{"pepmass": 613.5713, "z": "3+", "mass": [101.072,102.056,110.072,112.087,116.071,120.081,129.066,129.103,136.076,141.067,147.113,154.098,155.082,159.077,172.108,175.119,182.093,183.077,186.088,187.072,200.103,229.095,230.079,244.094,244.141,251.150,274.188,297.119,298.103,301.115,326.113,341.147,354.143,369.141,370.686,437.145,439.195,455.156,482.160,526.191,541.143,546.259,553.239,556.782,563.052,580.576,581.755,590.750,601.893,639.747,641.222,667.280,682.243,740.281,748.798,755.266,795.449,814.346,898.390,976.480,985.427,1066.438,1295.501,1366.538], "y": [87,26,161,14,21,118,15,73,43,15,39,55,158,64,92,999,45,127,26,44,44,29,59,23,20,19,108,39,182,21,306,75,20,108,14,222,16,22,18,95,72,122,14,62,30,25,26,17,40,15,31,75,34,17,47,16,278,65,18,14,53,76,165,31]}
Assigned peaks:
| m/z | ion |
|---|---|
| 175.119 | y1 +R |
| 326.113 | y2 +C(triox) |
| 455.156 | y3 +E |
| 526.191 | y4 +A |
| 641.222 | y5 +D |
| 755.266 | y6 +N |
| 200.103 | b2 +QA |
| 437.145 | y3-18 |
| 182.093 | b2-18 |
| 183.077 | b2-17 |
| 297.119 | b3-18 |
| 298.103 | b3-17 |
| 369.141 | b4-17 |
| 439.195 | b5-18 |
| 553.239 | b6-18 |
| 667.280 | b7-18 |
| 814.346 | b8-18 |
| 1066.438 | b10-18 |
| 1295.501 | b12-18 |
| 1366.538 | b13-18 |
| 101.072 | a1 |
| 172.108 | a2 |
| 159.077 | internal-AD-28 |
| 186.088 | internal-AN |
| 187.072 | internal-AD |
| 229.095 | internal-NN |
| 230.079 | internal-DN |
| 301.115 | internal-NDA |
| 482.160 | internal-HDND |
| 102.056 | E immonium |
| 110.072 | H immonium |
| 112.087 | R-17 immonium |
| 120.081 | F immonium |
Plausible peptides:
- QADAANNFHDNDAEC(triox)R: uncertain, 40%
Observed mass: 1837.692 Da

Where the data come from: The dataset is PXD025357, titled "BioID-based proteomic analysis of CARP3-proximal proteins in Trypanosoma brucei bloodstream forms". Species sampled: Trypanosoma brucei. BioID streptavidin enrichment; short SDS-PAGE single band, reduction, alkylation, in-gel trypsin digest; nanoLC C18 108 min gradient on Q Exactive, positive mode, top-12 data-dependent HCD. Protease used: trypsin. Source instrument: Q Exactive. Fragment m/z values are singly charged equivalents where a charge could be assigned, and as recorded otherwise.